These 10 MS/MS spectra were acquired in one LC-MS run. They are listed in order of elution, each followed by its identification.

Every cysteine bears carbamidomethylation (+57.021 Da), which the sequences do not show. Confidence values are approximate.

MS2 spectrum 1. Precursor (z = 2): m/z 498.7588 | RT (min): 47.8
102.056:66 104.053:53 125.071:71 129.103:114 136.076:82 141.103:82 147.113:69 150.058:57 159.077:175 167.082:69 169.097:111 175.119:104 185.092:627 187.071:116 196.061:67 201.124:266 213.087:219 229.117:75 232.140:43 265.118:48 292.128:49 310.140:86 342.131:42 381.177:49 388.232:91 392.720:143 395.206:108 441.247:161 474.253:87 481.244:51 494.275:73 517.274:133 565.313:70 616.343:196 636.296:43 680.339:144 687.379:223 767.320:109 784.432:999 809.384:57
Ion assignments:
175.119  y1 +R
388.232  y4 +AAA
517.274  y5 +E
616.343  y6 +V
687.379  y7 +A
784.432  y8 +P
392.720  y8^2
441.247  y9^2 +P
213.087  b2 +DP
310.140  b3 +P
381.177  b4 +A
292.128  b3-H2O
185.092  a2
141.103  int PA-CO
169.097  int PA
201.124  int VE-CO
229.117  int VE
102.056  immonium E
Candidate: DPPAVEAAAR 99%
PTMs: none
Cleavages seen: 7 of 9
Protein: SKI2 subunit of superkiller complex (SKIV2L, A0A8V0ZZI7)
Taxon: Gallus gallus
Neutral mass: 995.503 Da
Order not fixed by the main ion series: none

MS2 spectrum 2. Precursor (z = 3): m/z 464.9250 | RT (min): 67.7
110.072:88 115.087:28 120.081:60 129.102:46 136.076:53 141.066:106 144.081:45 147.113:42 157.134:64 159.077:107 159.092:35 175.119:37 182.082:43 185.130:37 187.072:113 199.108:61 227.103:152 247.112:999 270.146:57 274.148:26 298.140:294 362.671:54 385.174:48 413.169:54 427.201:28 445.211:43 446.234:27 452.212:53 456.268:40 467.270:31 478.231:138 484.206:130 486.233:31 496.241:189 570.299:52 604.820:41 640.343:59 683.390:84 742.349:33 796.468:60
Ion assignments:
175.119  y1 +R
570.299  y5
683.390  y6 +L
796.468  y7 +L
467.270  y8^2 +H
604.820  y11^2 +SST
640.343  y12^2 +A
185.130  b2 +IA
157.134  a2
110.072  immonium H
Candidate: IASSTHLLNPSPR 90%
PTMs: none
Cleavages seen: 7 of 12
Neutral mass: 1391.753 Da
Order not fixed by the main ion series: S3-T5, N9-P12

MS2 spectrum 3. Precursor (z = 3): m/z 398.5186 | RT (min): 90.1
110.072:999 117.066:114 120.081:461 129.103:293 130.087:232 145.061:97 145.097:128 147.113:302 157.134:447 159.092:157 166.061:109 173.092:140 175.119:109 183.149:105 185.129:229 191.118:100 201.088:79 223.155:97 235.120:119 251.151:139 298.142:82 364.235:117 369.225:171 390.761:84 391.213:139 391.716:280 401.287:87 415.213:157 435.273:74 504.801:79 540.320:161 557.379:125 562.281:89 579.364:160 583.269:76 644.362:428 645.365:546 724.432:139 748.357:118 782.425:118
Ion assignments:
147.113  y1 +K
415.213  y3 +HM
562.281  y4 +F
748.357  y5 +W
145.061  b2 +SG
129.103  y1-H2O
130.087  y1-NH3
117.066  a2
110.072  immonium H
120.081  immonium F
159.092  immonium W
Candidate: SGTAEWFHMK 99%
PTMs: none
Cleavages seen: 5 of 9
Protein: Unc-13 homolog D (UNC13D, A0A8V1AQ62)
Taxon: Gallus gallus
Neutral mass: 1192.534 Da
Order not fixed by the main ion series: S1-G2, T3-E5, H8-M9

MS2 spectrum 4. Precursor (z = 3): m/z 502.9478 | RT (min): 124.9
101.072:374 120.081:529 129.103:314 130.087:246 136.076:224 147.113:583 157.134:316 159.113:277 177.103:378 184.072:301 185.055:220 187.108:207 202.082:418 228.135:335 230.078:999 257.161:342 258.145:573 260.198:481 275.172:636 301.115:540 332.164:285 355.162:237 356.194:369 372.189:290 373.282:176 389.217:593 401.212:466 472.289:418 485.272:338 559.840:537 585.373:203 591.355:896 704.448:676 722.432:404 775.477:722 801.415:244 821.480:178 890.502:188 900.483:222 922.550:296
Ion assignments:
472.289  y4
585.373  y5 +L
722.432  y6 +H
922.550  y8 +SI
559.840  y10^2 +PV
187.108  b2 +VS
228.135  y4-NH3^2
159.113  a2
Candidate: VSSDPVSIHLPLSR 90%
PTMs: none
Cleavages seen: 6 of 13
Protein: E3 ubiquitin-protein ligase (UBR1, A0A8V0ZM17)
Taxon: Gallus gallus
Neutral mass: 1505.822 Da
Order not fixed by the main ion series: V1-S2, S3-D4, P5-V6, S7-I8, P11-R14

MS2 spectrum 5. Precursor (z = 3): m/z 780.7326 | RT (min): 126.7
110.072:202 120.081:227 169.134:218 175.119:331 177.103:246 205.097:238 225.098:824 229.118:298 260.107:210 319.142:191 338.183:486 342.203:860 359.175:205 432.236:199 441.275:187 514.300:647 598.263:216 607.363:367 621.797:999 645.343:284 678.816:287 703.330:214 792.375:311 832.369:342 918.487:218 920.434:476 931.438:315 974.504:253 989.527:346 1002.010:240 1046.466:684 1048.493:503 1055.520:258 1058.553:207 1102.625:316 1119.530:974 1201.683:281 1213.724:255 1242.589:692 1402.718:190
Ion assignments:
175.119  y1 +R
432.236  y3 +WA
974.504  y8
1402.718  y13
1002.010  y18^2
1058.553  y19^2 +L
225.098  b2 +SH
338.183  b3 +L
598.263  b5 +ME
110.072  immonium H
Candidate: SHLMEIQVNGGTVAEKVDWAR 90%
PTMs: none
Cleavages seen: 7 of 20
Neutral mass: 2339.176 Da
Order not fixed by the main ion series: S1-H2, M4-E5, I6-V8, N9-V13, A14-D18, W19-A20

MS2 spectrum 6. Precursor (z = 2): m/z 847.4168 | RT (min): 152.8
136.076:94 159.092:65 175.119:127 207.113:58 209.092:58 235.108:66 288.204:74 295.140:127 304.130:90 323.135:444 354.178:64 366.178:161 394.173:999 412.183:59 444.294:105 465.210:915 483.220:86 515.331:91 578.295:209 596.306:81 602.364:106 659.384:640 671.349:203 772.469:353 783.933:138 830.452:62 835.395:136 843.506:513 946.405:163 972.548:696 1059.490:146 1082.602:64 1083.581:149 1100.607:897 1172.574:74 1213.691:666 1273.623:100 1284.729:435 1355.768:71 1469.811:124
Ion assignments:
175.119  y1 +R
671.349  y6
946.405  y8 +CD
1059.490  y9 +L
1172.574  y10 +L
1273.623  y11 +T
235.108  b2 +SF
304.130  b3-H2O
207.113  a2
Candidate: SFSVTLLCDPVDANR 90%
PTMs: only the fixed ones
Cleavages seen: 7 of 14
Neutral mass: 1692.819 Da
Order not fixed by the main ion series: S1-F2, S3-V4, C8-D9, P10-N14

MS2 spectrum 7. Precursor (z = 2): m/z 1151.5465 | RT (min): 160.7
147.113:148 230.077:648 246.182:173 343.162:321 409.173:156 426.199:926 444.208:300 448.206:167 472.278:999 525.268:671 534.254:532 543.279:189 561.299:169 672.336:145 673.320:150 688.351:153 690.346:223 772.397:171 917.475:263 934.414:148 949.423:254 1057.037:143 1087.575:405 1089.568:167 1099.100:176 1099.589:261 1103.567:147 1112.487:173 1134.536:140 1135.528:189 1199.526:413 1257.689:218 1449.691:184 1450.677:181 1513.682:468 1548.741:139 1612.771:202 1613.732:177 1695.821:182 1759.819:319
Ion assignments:
147.113  y1 +K
246.182  y2 +V
472.278  y4 +PE
688.351  y6 +TD
949.423  y8 +NM(+15.99)
1112.487  y9 +Y
1199.526  y10 +S
1513.682  y13 +SNL
1612.771  y14 +V
1759.819  y15 +F
230.077  b2 +DN
343.162  b3 +I
444.208  b4 +T
543.279  b5 +V
690.346  b6 +F
1103.567  b10
1135.528  y10-CH4SO
1695.821  y15-CH4SO
426.199  b4-H2O
525.268  b5-H2O
672.336  b6-H2O
673.320  b6-NH3
772.397  b7-NH3
1449.691  b13-H2O
1450.677  b13-NH3
Candidate: DNITVFVSNLSYNM(+15.99)TDPEVK 99%
PTMs: oxidation on M14
Cleavages seen: 13 of 19
Protein: Spliceosome associated factor 3, U4/U6 recycling protein (SART3, A0A8V0ZQW6)
Taxon: Gallus gallus
Neutral mass: 2301.078 Da
Order not fixed by the main ion series: D1-N2, S8-L10, N13-M14, T15-D16, P17-E18

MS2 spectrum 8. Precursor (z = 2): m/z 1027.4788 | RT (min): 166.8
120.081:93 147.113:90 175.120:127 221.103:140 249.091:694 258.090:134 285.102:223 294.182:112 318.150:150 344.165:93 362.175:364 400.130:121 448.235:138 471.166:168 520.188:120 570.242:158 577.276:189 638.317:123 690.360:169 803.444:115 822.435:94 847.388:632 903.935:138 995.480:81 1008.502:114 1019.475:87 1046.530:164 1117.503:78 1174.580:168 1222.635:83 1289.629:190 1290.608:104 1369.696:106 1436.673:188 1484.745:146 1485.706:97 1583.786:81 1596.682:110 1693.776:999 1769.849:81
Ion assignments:
147.113  y1 +K
294.182  y2 +F
638.317  y5 +NTE
822.435  y7 +AI
1008.502  y9 +AD
1222.635  y11 +TL
1369.696  y12 +F
1484.745  y13 +D
1583.786  y14 +V
1769.849  y16 +DA
285.102  b2 +M(+15.99)H
400.130  b3 +D
471.166  b4 +A
570.242  b5 +V
1117.503  b10
221.103  b2-CH4SO
995.480  parent-CH4SO^2
362.175  int VDF
120.081  immonium F
Candidate: M(+15.99)HDAVDFTLADAINTEFK 99%
PTMs: oxidation on M1
Cleavages seen: 12 of 17
Protein: Vimentin (VIM, P09654)
Taxon: Gallus gallus
Neutral mass: 2052.943 Da
Order not fixed by the main ion series: M1-H2, T8-L9, A12-I13, N14-E16

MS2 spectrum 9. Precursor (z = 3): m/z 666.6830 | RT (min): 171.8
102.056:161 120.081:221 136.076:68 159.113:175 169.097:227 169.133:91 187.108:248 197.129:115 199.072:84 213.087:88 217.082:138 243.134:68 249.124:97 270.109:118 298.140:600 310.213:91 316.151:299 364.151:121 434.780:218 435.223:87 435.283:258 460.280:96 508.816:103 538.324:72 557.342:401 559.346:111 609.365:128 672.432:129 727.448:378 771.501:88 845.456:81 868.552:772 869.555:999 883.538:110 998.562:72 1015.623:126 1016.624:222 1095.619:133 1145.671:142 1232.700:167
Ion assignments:
557.342  y5
727.448  y7 +GL
883.538  y9 +GV
998.562  y10 +D
1095.619  y11 +P
Candidate: QNIDSLMTPDGVGLPTALR 90%
PTMs: none
Cleavages seen: 5 of 18
Protein: Vir like m6A methyltransferase associated (VIRMA, A0A1D5PLG6)
Taxon: Gallus gallus
Neutral mass: 1997.027 Da
Order not fixed by the main ion series: Q1-T8, G11-V12, G13-L14, P15-R19
Further peaks fit a co-eluting peptide: VSEFPVIVEALK (2+, m/z 665.89): b2 187.108, b3 316.151, y4 460.280, y5 559.346, y6 672.432, y7 771.501, y8 868.552, y9 1015.623

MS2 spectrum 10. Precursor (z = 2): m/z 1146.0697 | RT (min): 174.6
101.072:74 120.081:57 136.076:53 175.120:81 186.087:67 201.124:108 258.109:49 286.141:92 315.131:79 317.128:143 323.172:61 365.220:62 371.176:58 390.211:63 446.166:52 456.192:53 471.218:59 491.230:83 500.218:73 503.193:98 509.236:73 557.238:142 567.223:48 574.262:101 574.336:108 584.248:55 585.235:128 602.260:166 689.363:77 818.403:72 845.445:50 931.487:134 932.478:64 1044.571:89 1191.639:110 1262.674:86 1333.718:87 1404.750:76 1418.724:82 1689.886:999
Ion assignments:
175.120  y1 +R
390.211  y3 +SQ
574.336  y5 +AL
689.363  y6 +D
818.403  y7 +E
931.487  y8 +L
1044.571  y9 +I
1191.639  y10 +F
1262.674  y11 +A
1333.718  y12 +A
1404.750  y13 +A
1689.886  y16 +PST
845.445  y16^2
317.128  b3 +MGQ
503.193  b5 +EG
602.260  b6 +V
584.248  b6-H2O
585.235  b6-NH3
186.087  int GQ
201.124  int LS
258.109  int QE
286.141  int EGV
315.131  int GQE
101.072  immonium Q
120.081  immonium F
Candidate: MGQEGVPSTAAAFILEDALSQR 99%
PTMs: none
Cleavages seen: 14 of 21
Neutral mass: 2290.125 Da
Order not fixed by the main ion series: M1-Q3, E4-G5, P7-T9, A18-L19, S20-Q21

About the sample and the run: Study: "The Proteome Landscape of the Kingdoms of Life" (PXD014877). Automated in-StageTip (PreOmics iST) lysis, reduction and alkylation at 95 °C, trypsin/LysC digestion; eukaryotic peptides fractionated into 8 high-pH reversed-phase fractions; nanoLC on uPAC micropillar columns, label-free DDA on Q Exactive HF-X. The sample: organism: Gallus gallus; fraction: high-pH fraction 7. Protein digestion was performed with trypsin. Fragmentation method: HCD.